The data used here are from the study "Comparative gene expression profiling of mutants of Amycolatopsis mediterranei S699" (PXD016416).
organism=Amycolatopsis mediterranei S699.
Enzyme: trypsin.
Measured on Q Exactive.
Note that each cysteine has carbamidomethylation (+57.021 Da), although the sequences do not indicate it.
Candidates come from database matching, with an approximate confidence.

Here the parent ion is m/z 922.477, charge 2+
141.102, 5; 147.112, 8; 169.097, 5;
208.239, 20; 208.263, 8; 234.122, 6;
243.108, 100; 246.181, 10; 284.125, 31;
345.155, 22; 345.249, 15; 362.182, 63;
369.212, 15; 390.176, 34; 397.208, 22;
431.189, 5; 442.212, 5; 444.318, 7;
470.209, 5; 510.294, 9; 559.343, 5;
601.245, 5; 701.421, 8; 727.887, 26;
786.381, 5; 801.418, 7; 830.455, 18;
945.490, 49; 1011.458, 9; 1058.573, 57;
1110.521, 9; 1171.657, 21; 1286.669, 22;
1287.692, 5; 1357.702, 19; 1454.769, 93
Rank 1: AGNFPADIIDEAADVVVK
Match confidence: firm, 99%
Not ruled out: none
Modifications: none
Chemical formula: C82H130N20O28
Calculated mass: 1842.9363 Da
Backbone bonds with an ion: 14 of 17
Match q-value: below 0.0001
Protein match: Succinate--CoA ligase [ADP-forming] subunit beta (sucC, A0A9R0NRH5)
Measured neutral mass: 1842.939 Da
Order not shown by the fragments: A1-N3
Identified fragments: y1 at 147.112, y2 at 246.181, y3 at 345.249, y4 at 444.318, y5 at 559.343, y7 at 701.421, y8 at 830.455, y9 at 945.490, y10 at 1058.573, y11 at 1171.657, y12 at 1286.669, y13 at 1357.702, y14 at 1454.769, y14^2 at 727.887, y15^2 at 801.418, b3 at 243.108, b4 at 390.176, b8 at 786.381, b5-17 at 470.209, a4 at 362.182, internal PA-28 at 141.102, internal PA at 169.097, internal PAD at 284.125, internal PADI at 397.208, internal FPAD at 431.189, internal PADII at 510.294